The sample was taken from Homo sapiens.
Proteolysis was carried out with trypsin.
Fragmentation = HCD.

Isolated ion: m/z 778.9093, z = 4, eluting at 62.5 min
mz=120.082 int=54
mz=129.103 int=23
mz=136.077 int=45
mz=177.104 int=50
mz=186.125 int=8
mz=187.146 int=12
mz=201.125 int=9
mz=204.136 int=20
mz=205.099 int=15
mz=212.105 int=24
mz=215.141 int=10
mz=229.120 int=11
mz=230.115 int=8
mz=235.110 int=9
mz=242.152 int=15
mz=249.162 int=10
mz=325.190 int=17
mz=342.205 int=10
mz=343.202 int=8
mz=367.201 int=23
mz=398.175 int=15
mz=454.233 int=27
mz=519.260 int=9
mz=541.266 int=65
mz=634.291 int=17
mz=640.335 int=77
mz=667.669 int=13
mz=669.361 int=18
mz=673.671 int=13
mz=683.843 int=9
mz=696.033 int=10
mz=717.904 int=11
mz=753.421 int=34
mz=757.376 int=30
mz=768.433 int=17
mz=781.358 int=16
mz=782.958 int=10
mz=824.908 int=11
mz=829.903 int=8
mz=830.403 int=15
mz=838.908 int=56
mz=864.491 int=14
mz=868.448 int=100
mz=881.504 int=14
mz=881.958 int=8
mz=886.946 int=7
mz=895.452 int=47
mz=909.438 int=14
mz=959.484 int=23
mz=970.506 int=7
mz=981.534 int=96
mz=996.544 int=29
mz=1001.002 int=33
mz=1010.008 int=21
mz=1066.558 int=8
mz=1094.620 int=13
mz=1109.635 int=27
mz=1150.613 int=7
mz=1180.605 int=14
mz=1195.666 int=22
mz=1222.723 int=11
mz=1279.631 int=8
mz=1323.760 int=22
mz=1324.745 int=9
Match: KGFGEDFKQLESFYIQTLLDIVSSYGK
Certainty: 0.99
Other candidates: none
PTMs: none; Molecular formula: C145H218N32O44; Theoretical neutral mass: 3111.5805 Da; Precursor mass error: +8.9 ppm; Protein: Beta-hexosaminidase subunit alpha (HEXA, P06865); Protein positions: 342-368; Taxon: Homo sapiens
Interpreted peaks: 204.136: y2 | 367.201: y3 | 454.233: y4 | 541.266: y5 | 640.335: y6 | 753.421: y7 | 868.448: y8 | 981.534: y9 | 1094.620: y10 | 1195.666: y11 | 186.125: b2 | 519.260: b5 | 634.291: b6 | 781.358: b7 | 683.843: b12 2+ | 757.376: b13 2+ | 838.908: b14 2+ | 895.452: b15 2+ | 959.484: b16 2+ | 1010.008: b17 2+ | 673.671: b17 3+ | 1066.558: b18 2+ | 1180.605: b20 2+ | 970.506: b25 3+ | 129.103: y1-H2O | 829.903: b14-H2O 2+ | 830.403: b14-NH3 2+ | 886.946: b15-NH3 2+ | 1001.002: b17-H2O 2+ | 177.104: internal GF-CO | 187.146: internal TL-CO | 201.125: internal LD-CO | 205.099: internal GF | 212.105: internal QT-H2O | 215.141: internal TL | 229.120: internal LD | 230.115: internal QT | 235.110: internal SF | 242.152: internal QL | 325.190: internal IQT-H2O | 342.205: internal LLD | 343.202: internal IQT | 398.175: internal SFY | 120.082: imm. F | 136.077: imm. Y